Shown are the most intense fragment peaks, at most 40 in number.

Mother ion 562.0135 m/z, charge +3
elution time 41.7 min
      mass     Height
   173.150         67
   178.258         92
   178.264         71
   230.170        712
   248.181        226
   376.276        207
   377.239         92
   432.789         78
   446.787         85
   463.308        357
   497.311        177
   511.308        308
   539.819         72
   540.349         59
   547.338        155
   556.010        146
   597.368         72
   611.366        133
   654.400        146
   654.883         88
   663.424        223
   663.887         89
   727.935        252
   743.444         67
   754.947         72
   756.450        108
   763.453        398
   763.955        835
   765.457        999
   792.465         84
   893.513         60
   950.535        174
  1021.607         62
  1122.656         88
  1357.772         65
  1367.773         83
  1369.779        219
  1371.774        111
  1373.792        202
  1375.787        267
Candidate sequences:
1. [TMT6plex]-FK[TMT6plex]GTETVSK[TMT6plex] (99%)
Molecular formula: C68[13C]12H133N14[15N]3O21
Calculated monoisotopic mass: 1683.0176 Da
Intensity explained: 38%
Backbone bonds with an ion: 8 of 8
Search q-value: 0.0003
From protein: peptidylprolyl isomerase (Fkbp3, A0A8C2MYU6)
Order not fixed by the main ion series: none
Fragment assignments:
whole tag: 230.170
y1+: 376.276
b1+: 377.239
b4++: 446.787
y2+: 463.308
b5++: 511.308
prec-H2O+++: 556.010
b7++: 611.366
y8++: 654.400
b8++: 654.883
y4+: 663.424
y5+: 792.465
y6+: 893.513
y7+: 950.535
b5+: 1021.607
b6+: 1122.656

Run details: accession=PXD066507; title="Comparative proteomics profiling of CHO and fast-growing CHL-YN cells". The biological material was derived from Cricetulus griseus. Protein digestion was performed with trypsin. Mass spectrometer Orbitrap Fusion Lumos, fragmentation HCD.